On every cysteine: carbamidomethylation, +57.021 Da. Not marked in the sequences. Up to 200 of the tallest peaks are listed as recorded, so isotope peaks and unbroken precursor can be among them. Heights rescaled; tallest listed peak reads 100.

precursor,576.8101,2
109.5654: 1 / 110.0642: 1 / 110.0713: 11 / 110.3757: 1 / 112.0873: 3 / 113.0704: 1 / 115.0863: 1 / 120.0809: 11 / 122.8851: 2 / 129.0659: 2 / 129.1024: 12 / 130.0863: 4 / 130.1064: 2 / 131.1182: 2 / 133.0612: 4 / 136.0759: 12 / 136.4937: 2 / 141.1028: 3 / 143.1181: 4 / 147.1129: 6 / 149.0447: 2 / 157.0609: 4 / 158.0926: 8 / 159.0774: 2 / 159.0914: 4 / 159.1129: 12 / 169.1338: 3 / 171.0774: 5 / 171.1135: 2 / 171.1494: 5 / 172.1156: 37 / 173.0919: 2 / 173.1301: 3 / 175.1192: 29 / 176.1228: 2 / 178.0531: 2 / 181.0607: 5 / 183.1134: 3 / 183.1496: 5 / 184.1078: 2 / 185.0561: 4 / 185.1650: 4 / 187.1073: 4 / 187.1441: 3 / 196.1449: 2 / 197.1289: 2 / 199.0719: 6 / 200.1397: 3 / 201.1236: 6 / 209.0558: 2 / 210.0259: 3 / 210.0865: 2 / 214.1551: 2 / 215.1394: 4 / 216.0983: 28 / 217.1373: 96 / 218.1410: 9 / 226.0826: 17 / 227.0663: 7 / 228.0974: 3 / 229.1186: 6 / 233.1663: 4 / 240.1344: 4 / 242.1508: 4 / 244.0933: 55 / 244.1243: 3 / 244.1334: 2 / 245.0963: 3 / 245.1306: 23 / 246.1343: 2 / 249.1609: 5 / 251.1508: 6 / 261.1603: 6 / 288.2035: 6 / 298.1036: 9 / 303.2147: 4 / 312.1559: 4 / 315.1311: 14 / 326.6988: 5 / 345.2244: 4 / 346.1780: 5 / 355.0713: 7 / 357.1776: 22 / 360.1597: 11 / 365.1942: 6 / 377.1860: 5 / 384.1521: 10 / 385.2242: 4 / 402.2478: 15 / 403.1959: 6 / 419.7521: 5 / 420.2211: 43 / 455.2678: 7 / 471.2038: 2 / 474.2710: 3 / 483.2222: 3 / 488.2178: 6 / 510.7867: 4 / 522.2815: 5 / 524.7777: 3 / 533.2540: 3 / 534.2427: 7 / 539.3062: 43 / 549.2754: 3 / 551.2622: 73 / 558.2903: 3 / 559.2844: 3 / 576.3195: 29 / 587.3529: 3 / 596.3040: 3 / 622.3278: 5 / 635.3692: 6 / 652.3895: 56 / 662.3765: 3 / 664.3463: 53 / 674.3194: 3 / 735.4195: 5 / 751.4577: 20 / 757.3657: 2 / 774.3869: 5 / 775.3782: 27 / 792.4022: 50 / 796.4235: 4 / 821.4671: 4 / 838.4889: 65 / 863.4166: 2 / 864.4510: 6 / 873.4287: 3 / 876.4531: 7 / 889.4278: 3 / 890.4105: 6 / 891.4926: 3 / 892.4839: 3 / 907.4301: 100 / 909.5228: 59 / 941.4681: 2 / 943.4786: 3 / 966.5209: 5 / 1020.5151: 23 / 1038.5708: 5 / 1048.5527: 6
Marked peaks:
175.1192	y1
288.2035	y2
402.2478	y3
539.3062	y4
652.3895	y5
326.6988	y5 2+
751.4577	y6
838.4889	y7
419.7521	y7 2+
909.5228	y8
455.2678	y8 2+
1038.5708	y9
244.0933	b2
315.1311	b3
158.0926	y1-NH3
385.2242	y3-NH3
522.2815	y4-NH3
635.3692	y5-NH3
821.4671	y7-NH3
510.7867	y9-H2O 2+
226.0826	b2-H2O
227.0663	b2-NH3
298.1036	b3-NH3
384.1521	b4-H2O
483.2222	b5-H2O
596.3040	b6-H2O
216.0983	a2
365.1942	LHN internal
110.0713	immonium H
112.0873	immonium R-NH3
176.1228	y1 M+1
245.0963	b2 M+1
Suggested sequence: NEASVLHNLR (99%)
Chemical formula: C48H81N17O16 | Precursor mass error: +0.8 ppm | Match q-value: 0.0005 | Observed mass: 1151.606 Da

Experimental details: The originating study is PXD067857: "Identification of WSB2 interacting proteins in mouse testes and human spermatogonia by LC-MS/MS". The study covers Homo sapiens and Mus musculus. The sample: material: testis lysate; treatment: control IgG pull-down. Digestion: trypsin. The experiment used Orbitrap Fusion Lumos as its mass spectrometer. Fragment peaks have been charge-reduced to 1+ wherever their charge could be determined.